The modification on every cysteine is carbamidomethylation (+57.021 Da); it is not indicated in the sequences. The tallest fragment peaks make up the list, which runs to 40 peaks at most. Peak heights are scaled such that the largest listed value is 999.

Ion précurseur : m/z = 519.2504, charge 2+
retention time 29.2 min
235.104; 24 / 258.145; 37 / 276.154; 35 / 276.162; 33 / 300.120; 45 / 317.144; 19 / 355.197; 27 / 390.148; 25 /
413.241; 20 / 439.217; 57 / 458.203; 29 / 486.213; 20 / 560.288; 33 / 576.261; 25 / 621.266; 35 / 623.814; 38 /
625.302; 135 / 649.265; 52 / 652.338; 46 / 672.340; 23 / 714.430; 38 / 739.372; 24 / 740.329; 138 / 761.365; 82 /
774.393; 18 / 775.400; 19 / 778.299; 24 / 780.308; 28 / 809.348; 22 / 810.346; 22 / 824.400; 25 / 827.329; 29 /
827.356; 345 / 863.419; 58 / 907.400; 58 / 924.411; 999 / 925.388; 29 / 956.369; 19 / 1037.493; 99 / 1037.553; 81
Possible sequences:
1) LPSDWYEK [0.99]
Mods: none
Calculated monoisotopic mass: 1036.4866 Da
Mass error: -0.3 ppm
Explained intensity: 71%
Protein match: Type I secretion protein CdzA, transmembrane ATPase/peptidase (cdzA, A0A0H3C646)
Protein positions: 267-274
Organism: Caulobacter vibrioides
Observed mass: 1036.486 Da
Fragment annotation:
235.104; 24 unknown / 258.145; 37 y2-18 / 276.154; 35 y2 / 276.162; 33 unknown / 300.120; 45 internal PSD / 317.144; 19 unknown / 355.197; 27 unknown / 390.148; 25 unknown /
413.241; 20 unknown / 439.217; 57 y3 / 458.203; 29 unknown / 486.213; 20 unknown / 560.288; 33 unknown / 576.261; 25 unknown / 621.266; 35 unknown / 623.814; 38 unknown /
625.302; 135 y4 / 649.265; 52 internal PSDWY / 652.338; 46 unknown / 672.340; 23 unknown / 714.430; 38 unknown / 739.372; 24 unknown / 740.329; 138 y5 / 761.365; 82 unknown /
774.393; 18 unknown / 775.400; 19 unknown / 778.299; 24 internal PSDWYE / 780.308; 28 unknown / 809.348; 22 y6-18 / 810.346; 22 y6-17 / 824.400; 25 unknown / 827.329; 29 unknown /
827.356; 345 y6 / 863.419; 58 unknown / 907.400; 58 y7-17 / 924.411; 999 y7 / 925.388; 29 unknown / 956.369; 19 unknown / 1037.493; 99 parent / 1037.553; 81 unknown

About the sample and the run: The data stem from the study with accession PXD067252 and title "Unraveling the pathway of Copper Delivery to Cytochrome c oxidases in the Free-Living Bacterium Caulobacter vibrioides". Source organism: Caulobacter vibrioides NA1000. Recorded for this sample: strain: NA1000; material: whole cells. The peptides result from digestion with trypsin. Tandem mass spectra were obtained on timsTOF Pro.